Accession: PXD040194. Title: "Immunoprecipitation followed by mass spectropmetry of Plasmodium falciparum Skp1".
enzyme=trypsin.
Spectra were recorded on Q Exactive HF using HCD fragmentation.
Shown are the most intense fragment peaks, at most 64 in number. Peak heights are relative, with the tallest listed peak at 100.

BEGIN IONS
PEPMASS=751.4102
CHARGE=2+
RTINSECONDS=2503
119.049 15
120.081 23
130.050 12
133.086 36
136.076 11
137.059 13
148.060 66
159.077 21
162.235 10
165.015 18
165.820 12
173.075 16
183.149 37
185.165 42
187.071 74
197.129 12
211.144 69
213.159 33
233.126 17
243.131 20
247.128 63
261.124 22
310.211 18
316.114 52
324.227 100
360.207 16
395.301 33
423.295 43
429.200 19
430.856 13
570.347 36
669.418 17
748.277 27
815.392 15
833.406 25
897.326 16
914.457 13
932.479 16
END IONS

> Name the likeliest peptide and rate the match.
GEELFTGVVPILVE
Posterior probability: 0.99

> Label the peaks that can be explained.
y1 = 148.06; y2 = 247.13; y3 = 360.21; y5 = 570.35; y6 = 669.42; b2 = 187.07; b3 = 316.11; b4 = 429.20; b8 = 833.41; b9 = 932.48; y1-H2O = 130.05; b8-H2O = 815.39; b9-H2O = 914.46; a2 = 159.08; PI-CO internal = 183.15; LV-CO internal = 185.17; VP internal = 197.13; PI internal = 211.14; LV internal = 213.16; VPI internal = 310.21; PIL internal = 324.23; VPIL internal = 423.30; imm. F = 120.08

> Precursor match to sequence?
With a calculated m/z of 751.4111, the error comes to -1.1 ppm.

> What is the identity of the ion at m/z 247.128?
m/z 247.128 is labelled y2, which refers to the last 2 residues (VE), charge 1+.